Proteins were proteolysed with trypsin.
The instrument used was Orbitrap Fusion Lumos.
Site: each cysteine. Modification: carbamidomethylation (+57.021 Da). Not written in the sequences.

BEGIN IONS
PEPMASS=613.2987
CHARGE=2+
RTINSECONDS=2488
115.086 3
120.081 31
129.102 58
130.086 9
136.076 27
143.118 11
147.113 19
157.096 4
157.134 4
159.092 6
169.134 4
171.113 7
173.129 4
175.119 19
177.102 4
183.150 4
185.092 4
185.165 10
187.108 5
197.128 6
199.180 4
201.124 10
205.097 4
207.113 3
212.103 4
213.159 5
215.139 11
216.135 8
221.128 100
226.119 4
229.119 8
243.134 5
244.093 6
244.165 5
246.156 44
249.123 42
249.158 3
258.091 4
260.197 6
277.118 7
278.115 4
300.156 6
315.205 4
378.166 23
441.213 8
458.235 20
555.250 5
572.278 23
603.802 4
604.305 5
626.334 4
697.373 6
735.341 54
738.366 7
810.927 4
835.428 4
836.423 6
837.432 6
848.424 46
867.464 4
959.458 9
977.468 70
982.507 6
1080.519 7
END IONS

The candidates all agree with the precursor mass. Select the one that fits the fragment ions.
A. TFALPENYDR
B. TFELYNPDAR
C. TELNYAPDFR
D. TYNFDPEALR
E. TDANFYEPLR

B fits best. The number of matched b and y ions is 3 for A, 9 for B, 1 for C, 1 for D and 1 for E.

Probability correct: 0.99
Assignments: 120.081 (immonium F), 136.076 (immonium Y), 175.119 (y1), 212.103 (internal NP), 215.139 (internal EL-CO), 221.128 (a2), 243.134 (internal EL), 246.156 (y2), 249.123 (b2), 277.118 (internal FE), 278.115 (internal YN), 378.166 (b3), 441.213 (y4-NH3), 458.235 (y4), 555.250 (y5-NH3), 572.278 (y5), 735.341 (y6), 848.424 (y7), 959.458 (y8-H2O), 977.468 (y8)